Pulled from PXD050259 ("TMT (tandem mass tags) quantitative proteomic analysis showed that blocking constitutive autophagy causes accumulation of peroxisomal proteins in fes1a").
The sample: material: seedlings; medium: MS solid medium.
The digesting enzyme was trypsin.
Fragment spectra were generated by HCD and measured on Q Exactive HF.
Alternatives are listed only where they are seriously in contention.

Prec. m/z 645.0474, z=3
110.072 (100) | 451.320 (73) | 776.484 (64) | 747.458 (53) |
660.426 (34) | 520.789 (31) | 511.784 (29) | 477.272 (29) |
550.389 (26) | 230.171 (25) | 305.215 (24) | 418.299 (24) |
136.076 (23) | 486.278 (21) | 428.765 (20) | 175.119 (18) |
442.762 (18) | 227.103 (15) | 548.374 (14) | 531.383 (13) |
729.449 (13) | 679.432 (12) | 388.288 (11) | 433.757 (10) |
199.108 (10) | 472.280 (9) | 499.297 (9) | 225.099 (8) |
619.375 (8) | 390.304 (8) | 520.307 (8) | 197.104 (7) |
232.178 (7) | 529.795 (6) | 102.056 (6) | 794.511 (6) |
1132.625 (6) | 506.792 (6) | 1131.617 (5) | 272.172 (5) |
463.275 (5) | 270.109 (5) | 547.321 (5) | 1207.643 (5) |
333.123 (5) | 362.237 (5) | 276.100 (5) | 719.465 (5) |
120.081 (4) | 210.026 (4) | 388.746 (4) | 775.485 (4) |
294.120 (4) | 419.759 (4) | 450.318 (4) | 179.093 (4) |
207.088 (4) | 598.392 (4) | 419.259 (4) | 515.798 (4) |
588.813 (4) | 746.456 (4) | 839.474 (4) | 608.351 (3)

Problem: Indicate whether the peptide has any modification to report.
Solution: Yes, a TMTpro tag on the N-terminus and a TMTpro tag on K12.

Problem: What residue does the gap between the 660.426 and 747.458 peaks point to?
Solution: Gap 87.032: serine (S), residue mass 87.032.

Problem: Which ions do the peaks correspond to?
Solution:
102.056 immonium E
110.072 immonium H
197.104 internal SH-CO
199.108 internal PE-CO
207.088 internal SH-H2O
225.099 internal SH
227.103 internal PE
305.215 tag ion
388.746 y4++
390.304 a1
418.299 b1
433.757 b5-H2O++
442.762 b5++
451.320 y1
477.272 b6-H2O++
486.278 b6++
520.789 b7-H2O++
529.795 b7++
531.383 b2
550.389 y2
660.426 b3
679.432 y3
719.465 a4
729.449 b4-H2O
747.458 b4
776.484 y4

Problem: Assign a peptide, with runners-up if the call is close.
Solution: (+304.21)-IIESHSSVPEVK(+304.21)
Estimated probability: 0.99
Runners-up: none

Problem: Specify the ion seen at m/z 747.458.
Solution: For m/z 747.458, the assignment is b4: the first 4 residues (IIES), charge 1+.

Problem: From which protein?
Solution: Exportin-4 (At3g04490, A0A1I9LPW2), residues 312 to 323; number of other genes with the same peptide: 4.